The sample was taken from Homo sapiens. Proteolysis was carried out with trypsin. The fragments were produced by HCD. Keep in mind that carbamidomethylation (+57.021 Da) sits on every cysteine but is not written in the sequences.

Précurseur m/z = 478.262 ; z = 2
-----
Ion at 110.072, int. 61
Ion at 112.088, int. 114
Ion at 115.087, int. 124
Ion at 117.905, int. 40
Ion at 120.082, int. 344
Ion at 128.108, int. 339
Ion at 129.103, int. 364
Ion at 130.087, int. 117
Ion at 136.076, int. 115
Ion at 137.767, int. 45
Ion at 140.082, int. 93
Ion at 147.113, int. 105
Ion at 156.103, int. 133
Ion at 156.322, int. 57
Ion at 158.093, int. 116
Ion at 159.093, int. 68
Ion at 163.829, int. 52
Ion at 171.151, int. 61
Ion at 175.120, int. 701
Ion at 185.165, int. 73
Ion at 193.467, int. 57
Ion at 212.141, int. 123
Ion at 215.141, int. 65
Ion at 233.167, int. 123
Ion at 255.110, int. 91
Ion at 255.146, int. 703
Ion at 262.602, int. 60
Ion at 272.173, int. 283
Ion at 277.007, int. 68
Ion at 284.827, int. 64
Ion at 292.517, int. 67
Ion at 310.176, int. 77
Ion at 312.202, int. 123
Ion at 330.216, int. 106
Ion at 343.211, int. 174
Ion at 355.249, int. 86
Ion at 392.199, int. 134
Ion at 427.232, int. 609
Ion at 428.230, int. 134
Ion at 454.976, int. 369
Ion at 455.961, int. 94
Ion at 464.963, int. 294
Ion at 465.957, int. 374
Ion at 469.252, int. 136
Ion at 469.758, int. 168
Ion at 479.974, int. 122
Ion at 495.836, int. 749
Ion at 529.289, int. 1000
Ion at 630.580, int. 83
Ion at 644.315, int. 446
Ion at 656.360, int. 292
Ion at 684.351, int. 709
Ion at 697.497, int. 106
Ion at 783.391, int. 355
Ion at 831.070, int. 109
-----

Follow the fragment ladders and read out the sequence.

The precursor at m/z 478.262, charge 2+, has a neutral mass of 954.509 Da.

y series, read from the C-terminus, starting from water plus a proton (19.018):
y1 175.120: +156.102 = R
y2 272.173: +97.053 = P
y3 343.211: +71.038 = A
y4 529.289: +186.078 = W
y5 644.315: +115.026 = D
MH+ exceeds the last y ion by 311.20, corresponding to a stretch that the mass alone does not identify

From a start of one proton (1.007), the b ions read from the N-terminal end:
b1 156.103: +155.096 = L/I with the terminal +42.01
b2 312.202: +156.099 = R
b3 427.232: +115.030 = D
b5 684.351: +257.119 = a gap that may be A + W, or E + K, or E + Q (this step gives no order)
(MH+ - H2O) less the final b ion: 253.16 = a gap that may be P + R (this step gives no order)

The match is the peptide [+42.0106]-LRDWAPR. Its calculated mass is 954.504 Da. Caveat: nothing in these steps tells L from I.

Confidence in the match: 0.99
Peaks accounted for: 175.120 y1 +R | 272.173 y2 +P | 343.211 y3 +A | 529.289 y4 +W | 644.315 y5 +D | 156.103 b1 +[+42.0106]-L | 312.202 b2 +R | 427.232 b3 +D | 684.351 b5 +WA | 158.093 y1-NH3 | 255.146 y2-NH3 | 783.391 y6-NH3 | 392.199 y6-NH3^2 | 128.108 a1 | 469.252 precursor-H2O^2 | 112.088 imm. R-NH3 | 159.093 imm. W